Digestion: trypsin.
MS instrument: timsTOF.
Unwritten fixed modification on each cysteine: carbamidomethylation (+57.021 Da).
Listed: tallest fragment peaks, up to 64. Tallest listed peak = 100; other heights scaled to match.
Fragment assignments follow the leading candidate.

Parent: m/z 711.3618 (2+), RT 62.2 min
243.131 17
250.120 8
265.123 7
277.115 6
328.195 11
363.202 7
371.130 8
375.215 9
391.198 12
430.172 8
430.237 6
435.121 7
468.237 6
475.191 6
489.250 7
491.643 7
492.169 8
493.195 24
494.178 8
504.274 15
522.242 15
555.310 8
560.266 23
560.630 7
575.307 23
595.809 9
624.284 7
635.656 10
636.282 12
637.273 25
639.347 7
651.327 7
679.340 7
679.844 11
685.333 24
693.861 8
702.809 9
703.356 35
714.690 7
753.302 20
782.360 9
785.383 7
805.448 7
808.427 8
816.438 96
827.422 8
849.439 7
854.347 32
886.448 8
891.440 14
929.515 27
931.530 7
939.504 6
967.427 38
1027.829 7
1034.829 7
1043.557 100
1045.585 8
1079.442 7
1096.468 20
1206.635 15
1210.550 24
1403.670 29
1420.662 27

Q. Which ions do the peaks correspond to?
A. 375.22: y3 +LDK; 504.27: y4 +E; 575.31: y5 +A; 703.36: y6 +Q; 816.44: y7 +L; 929.52: y8 +I; 1043.56: y9 +N; 1206.64: y10 +Y; 493.20: b4; 685.33: y6-H2O; 475.19: b4-H2O

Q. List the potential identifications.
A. NTYNILQAELDK, near certain

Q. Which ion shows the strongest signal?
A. m/z 1043.557 is identified as y9, representing the last 9 residues (NILQAELDK), charge 1+.

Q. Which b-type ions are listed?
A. b4.

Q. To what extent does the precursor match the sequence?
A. The error is -7.6 ppm, given a calculated m/z of 711.3672.